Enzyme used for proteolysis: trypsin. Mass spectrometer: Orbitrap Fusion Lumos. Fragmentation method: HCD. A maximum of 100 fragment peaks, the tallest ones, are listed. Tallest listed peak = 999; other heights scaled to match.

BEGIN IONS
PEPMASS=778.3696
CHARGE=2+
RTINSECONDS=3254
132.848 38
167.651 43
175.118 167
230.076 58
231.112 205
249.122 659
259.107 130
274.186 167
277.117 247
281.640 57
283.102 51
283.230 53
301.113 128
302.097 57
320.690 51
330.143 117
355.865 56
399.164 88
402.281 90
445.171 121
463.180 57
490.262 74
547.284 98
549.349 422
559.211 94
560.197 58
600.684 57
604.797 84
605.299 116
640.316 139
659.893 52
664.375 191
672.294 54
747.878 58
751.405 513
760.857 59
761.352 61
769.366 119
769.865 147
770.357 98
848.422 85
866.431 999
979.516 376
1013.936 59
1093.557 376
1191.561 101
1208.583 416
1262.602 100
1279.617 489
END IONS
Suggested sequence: EFADNLDSDFKVR - 99%
Modified residues: none; Formula: C68H102N18O24; Theoretical neutral mass: 1554.7314 Da; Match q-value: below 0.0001; Precursor neutral mass: 1554.725 Da
Ion assignments: {"175.118": "y1", "230.076": "int(DN)", "249.122": "a2", "259.107": "b2-H2O", "274.186": "y2", "277.117": "b2", "301.113": "int(ADN)", "330.143": "b3-H2O", "402.281": "y3", "445.171": "b4-H2O", "463.180": "b4", "490.262": "y8²⁺", "547.284": "y9²⁺", "549.349": "y4", "559.211": "b5-H2O", "560.197": "b5-NH3", "604.797": "y10²⁺", "605.299": "y10²⁺ 13C", "640.316": "y11²⁺", "664.375": "y5", "672.294": "b6-H2O", "751.405": "y6", "769.366": "precursor-H2O²⁺", "769.865": "precursor-H2O²⁺ 13C", "848.422": "y7-H2O", "866.431": "y7", "979.516": "y8", "1093.557": "y9", "1191.561": "y10-NH3", "1208.583": "y10", "1262.602": "y11-NH3", "1279.617": "y11"}